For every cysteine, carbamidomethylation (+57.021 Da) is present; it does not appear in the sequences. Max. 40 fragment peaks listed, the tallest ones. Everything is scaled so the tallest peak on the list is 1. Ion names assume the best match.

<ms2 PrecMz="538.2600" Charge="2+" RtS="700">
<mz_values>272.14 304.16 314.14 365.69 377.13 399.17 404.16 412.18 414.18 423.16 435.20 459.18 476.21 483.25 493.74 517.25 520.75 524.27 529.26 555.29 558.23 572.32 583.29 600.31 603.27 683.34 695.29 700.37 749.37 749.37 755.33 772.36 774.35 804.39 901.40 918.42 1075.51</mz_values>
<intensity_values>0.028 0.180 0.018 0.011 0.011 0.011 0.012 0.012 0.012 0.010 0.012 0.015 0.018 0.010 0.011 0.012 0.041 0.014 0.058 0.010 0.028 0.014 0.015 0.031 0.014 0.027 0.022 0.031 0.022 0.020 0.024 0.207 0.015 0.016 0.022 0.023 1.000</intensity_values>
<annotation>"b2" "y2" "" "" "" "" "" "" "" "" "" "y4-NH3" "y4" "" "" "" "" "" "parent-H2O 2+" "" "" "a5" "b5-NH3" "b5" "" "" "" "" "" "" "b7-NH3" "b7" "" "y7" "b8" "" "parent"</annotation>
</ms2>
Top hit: RDSQLGDER
ID confidence: 0.95
PTMs: none; Error: +0.0 ppm; Intensity explained: 80%; Bonds covered: 4 of 8; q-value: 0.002; Organism: Caulobacter vibrioides; Observed mass: 1074.505 Da; Residues whose order the peaks leave open: R1-D2, S3-L5, G6-D7

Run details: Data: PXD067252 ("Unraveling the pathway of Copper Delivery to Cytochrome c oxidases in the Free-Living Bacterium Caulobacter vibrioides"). Taxon: Caulobacter vibrioides NA1000. Conditions of this sample: strain: NA1000; material: whole cells. The digest was prepared with trypsin. MS used: timsTOF Pro.